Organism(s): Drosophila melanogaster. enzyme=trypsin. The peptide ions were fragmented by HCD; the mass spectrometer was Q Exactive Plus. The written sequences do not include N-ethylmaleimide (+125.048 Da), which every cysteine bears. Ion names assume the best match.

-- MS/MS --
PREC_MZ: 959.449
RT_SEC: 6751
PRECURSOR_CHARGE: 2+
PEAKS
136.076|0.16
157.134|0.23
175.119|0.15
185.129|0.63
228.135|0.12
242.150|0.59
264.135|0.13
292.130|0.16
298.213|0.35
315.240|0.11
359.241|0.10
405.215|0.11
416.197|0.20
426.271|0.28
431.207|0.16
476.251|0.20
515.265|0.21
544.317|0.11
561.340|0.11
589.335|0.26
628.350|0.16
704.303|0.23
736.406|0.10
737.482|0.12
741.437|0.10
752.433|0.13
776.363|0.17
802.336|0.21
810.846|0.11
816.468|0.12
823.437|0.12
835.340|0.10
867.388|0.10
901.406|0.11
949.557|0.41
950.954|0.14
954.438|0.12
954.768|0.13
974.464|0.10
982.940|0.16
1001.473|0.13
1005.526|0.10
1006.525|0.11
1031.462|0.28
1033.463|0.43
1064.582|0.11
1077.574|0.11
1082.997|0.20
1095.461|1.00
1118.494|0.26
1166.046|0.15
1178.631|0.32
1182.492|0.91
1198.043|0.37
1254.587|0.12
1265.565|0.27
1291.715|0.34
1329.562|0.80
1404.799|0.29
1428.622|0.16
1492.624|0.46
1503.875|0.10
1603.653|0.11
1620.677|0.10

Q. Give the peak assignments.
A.
431.207: y3
704.303: y6
835.340: y7
1095.461: y9
1182.492: y10
1329.562: y11
1492.624: y12
1620.677: y13
810.846: y13++
867.388: y14++
185.129: b2
298.213: b3
426.271: b4
589.335: b5
736.406: b6
823.437: b7
1031.462: y9-CH4SO
1118.494: y10-CH4SO
1265.565: y11-CH4SO
1428.622: y12-CH4SO
1603.653: y13-NH3
802.336: y13-NH3++
157.134: a2
561.340: a5
242.150: int(IQ)
264.135: int(QY-CO)
292.130: int(QY)
405.215: int(IQY)
136.076: Y immonium

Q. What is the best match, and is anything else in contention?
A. ALIQYFSPYMSADM(ox)HK
Reliability: almost certain, 99%

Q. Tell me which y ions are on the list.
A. y3, y6, y7, y9, y10, y11, y12, y13 and y14.